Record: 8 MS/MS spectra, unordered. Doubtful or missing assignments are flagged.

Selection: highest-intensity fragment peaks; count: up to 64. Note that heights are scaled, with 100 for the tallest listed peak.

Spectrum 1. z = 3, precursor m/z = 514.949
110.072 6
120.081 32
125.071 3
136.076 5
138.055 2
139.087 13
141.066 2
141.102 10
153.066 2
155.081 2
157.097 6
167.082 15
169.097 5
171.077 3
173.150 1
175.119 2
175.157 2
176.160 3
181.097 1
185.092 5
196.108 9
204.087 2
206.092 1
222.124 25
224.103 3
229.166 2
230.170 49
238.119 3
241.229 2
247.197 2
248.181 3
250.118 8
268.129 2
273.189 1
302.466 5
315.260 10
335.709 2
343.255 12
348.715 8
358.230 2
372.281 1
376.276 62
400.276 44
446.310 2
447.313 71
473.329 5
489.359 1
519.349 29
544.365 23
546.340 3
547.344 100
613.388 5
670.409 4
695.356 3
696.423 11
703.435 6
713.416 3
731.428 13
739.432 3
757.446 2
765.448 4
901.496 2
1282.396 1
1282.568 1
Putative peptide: [+229.1629]-IGFPSTS[+79.9663]PAK[+229.1629], 0.90
Calculated monoisotopic mass: 1541.8260 Da
Fragment assignments:
* 376.276 = y1
* 447.313 = y2
* 544.365 = y3
* 343.255 = b1
* 400.276 = b2
* 547.344 = b3
* 731.428 = b5
* 613.388 = y4-H3PO4
* 713.416 = b5-H2O
* 901.496 = b7-H3PO4
* 315.260 = a1
* 372.281 = a2
* 519.349 = a3
* 703.435 = a5
* 141.102 = int(PA-CO)
* 157.097 = int(PS-CO)
* 167.082 = int(PS-H2O)
* 169.097 = int(PA)
* 185.092 = int(PS)
* 120.081 = immonium F
* 230.170 = intact tag

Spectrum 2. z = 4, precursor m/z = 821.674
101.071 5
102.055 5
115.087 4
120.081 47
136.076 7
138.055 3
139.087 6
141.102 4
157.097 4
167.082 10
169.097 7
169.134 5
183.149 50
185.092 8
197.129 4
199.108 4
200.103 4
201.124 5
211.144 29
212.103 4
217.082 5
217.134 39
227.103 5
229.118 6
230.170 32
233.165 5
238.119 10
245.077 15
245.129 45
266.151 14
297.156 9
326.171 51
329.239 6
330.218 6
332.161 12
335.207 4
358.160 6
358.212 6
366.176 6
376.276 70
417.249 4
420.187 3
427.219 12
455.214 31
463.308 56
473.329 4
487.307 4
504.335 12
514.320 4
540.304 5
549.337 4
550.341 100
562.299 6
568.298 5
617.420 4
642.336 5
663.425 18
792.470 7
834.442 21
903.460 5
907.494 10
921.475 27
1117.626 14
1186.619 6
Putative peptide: not identified

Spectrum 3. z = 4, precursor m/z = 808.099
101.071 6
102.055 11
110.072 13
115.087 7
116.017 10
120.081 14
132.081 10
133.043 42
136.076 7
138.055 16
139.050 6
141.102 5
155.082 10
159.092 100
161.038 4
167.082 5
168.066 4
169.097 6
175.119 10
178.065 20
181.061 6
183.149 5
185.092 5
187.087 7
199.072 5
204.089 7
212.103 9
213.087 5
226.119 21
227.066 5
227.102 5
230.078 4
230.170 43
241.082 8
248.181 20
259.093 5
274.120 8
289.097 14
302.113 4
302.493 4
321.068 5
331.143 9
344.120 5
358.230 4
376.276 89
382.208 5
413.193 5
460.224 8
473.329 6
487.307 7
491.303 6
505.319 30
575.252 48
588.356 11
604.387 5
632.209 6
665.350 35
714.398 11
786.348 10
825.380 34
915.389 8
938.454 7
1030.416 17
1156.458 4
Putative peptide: unidentified

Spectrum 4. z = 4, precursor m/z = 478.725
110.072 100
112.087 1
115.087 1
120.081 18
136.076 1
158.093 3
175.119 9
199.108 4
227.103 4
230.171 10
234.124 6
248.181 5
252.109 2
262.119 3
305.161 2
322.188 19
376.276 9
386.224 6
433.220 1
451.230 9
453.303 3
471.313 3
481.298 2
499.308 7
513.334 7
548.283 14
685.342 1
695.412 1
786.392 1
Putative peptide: [+229.1629]-SS[+79.9663]IHNFMTHPEFR, 0.55 / [+229.1629]-S[+79.9663]SIHNFMTHPEFR, 0.40
The doubt is over which residue is modified.
Fragment assignments (first sequence):
* 175.119 = y1
* 322.188 = y2
* 451.230 = y3
* 548.283 = y4
* 685.342 = y5
* 786.392 = y6
* 158.093 = y1-NH3
* 305.161 = y2-NH3
* 433.220 = y3-H2O
* 386.224 = b2-H3PO4
* 499.308 = b3-H3PO4
* 199.108 = int(PE-CO)
* 227.103 = int(PE)
* 234.124 = int(NF-CO)
* 252.109 = int(HN)
* 262.119 = int(NF)
* 110.072 = immonium H
* 112.087 = immonium R-NH3
* 120.081 = immonium F
* 230.171 = intact tag

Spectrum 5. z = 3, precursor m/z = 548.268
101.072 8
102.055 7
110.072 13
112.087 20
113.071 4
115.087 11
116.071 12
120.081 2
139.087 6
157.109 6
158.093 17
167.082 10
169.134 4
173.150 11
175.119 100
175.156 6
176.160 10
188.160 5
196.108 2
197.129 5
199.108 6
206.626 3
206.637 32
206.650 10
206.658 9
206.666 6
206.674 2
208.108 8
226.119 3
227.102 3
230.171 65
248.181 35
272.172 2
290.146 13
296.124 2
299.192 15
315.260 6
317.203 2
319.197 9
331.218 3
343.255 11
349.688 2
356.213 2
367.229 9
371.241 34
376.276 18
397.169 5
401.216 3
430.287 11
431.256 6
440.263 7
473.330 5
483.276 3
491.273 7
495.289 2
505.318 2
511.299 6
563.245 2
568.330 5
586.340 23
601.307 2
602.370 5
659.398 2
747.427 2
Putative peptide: [+229.1629]-LSSS[+79.9663]PPRAS[+79.9663]PVR, 0.75 / [+229.1629]-LSS[+79.9663]SPPRAS[+79.9663]PVR, 0.20
The doubt is over which residue is modified.
Fragment assignments (first sequence):
* 175.119 = y1
* 371.241 = y3
* 343.255 = b1
* 430.287 = b2
* 157.109 = y1-H2O
* 158.093 = y1-NH3
* 440.263 = y4-H3PO4
* 511.299 = y5-H3PO4
* 431.256 = y8-H3PO4²⁺
* 586.340 = b4-H3PO4
* 315.260 = a1
* 112.087 = immonium R-NH3
* 230.171 = intact tag

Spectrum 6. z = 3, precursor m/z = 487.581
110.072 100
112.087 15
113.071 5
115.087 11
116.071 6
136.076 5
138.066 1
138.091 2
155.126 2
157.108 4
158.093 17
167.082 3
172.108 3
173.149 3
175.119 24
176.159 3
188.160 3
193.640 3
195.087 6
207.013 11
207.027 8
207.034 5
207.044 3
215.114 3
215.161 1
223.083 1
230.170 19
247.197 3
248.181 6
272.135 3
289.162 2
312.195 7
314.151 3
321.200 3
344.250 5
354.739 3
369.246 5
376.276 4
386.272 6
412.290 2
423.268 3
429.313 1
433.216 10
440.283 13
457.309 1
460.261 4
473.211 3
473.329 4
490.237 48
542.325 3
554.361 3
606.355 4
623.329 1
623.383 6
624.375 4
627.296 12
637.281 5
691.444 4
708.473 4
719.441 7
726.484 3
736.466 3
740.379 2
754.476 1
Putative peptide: [+229.1629]-RAPS[+79.9663]IHGGSGGR, 0.99
Calculated monoisotopic mass: 1459.7248 Da
Fragment assignments:
* 175.119 = y1
* 289.162 = y3
* 433.216 = y5
* 490.237 = y6
* 627.296 = y7
* 314.151 = y7²⁺
* 740.379 = y8
* 386.272 = b1
* 193.640 = b1²⁺
* 457.309 = b2
* 554.361 = b3
* 157.108 = y1-H2O
* 158.093 = y1-NH3
* 215.114 = y2-NH3
* 272.135 = y3-NH3
* 473.211 = y6-NH3
* 440.283 = b2-NH3
* 623.383 = b4-H3PO4
* 312.195 = b4-H3PO4²⁺
* 736.466 = b5-H3PO4
* 429.313 = a2
* 195.087 = int(HG)
* 110.072 = immonium H
* 112.087 = immonium R-NH3
* 230.170 = intact tag

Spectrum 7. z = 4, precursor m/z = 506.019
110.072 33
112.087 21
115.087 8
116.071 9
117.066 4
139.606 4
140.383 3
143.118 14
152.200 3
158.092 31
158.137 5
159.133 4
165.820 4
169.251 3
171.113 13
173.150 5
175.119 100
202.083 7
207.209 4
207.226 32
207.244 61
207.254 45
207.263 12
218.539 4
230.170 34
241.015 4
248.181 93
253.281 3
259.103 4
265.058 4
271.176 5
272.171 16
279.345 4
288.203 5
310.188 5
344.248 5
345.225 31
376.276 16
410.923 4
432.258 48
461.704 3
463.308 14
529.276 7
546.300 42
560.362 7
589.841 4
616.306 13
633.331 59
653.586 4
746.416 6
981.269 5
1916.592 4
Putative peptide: [+229.1629]-RRPRDS[+79.9663]PTLSNSGIR, 0.85 / [+229.1629]-RRPRDSPT[+79.9663]LSNSGIR, 0.10
The doubt is over which residue is modified.
Calculated monoisotopic mass: 2020.0530 Da
Fragment assignments (first sequence):
* 175.119 = y1
* 288.203 = y2
* 345.225 = y3
* 432.258 = y4
* 546.300 = y5
* 633.331 = y6
* 746.416 = y7
* 158.092 = y1-NH3
* 271.176 = y2-NH3
* 529.276 = y5-NH3
* 259.103 = int(NSG)
* 112.087 = immonium R-NH3
* 230.170 = intact tag

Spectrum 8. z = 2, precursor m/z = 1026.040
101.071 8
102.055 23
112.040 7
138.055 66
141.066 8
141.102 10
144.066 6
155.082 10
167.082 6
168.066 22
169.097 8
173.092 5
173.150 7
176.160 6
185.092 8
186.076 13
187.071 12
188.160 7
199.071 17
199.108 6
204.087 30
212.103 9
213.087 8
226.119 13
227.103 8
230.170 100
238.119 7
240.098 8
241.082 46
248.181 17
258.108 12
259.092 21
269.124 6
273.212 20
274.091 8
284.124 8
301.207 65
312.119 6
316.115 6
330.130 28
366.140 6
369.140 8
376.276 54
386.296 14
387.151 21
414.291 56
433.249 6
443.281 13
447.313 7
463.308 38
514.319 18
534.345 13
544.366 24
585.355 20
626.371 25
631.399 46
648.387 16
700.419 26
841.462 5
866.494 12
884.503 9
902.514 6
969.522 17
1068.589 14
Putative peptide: not identified

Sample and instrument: The origin of the sample is Homo sapiens. Measurements were performed with Q Exactive as the instrument.